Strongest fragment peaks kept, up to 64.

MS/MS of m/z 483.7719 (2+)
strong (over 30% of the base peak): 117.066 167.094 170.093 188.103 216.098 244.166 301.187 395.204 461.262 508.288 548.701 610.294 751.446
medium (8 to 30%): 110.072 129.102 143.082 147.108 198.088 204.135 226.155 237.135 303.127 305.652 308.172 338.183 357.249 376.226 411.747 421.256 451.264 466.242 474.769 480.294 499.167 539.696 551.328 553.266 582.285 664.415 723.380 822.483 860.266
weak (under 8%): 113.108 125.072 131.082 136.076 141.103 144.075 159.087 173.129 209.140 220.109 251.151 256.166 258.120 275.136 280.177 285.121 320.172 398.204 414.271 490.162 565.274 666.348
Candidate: QSSHLGLPK
Posterior probability: 0.75
Close rivals: QSSLHGLPK [0.20]; SQSHLGLPK [0.05]
Two adjacent residues could be the other way round.
Neutral mass: 965.529 Da
Interpreted peaks (best match): 110.072 -> imm H; 129.102 -> y1-18; 188.103 -> a2; 198.088 -> b2-18; 216.098 -> b2; 226.155 -> y2-18; 244.166 -> y2; 275.136 -> a3; 285.121 -> b3-18; 303.127 -> b3; 305.652 -> b6^2; 308.172 -> internal HLG; 320.172 -> internal SHL-18; 338.183 -> internal SHL; 357.249 -> y3; 376.226 -> y7^2; 395.204 -> internal SHLG; 414.271 -> y4; 421.256 -> internal HLGL; 474.769 -> p-18^2; 610.294 -> b6; 664.415 -> y6; 723.380 -> b7; 751.446 -> y7

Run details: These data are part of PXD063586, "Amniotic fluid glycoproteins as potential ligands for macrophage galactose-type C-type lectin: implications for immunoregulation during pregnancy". The specimen is from Homo sapiens. The sample: material: amniotic fluid. Protein cleavage by trypsin. Run on Orbitrap Exploris 480.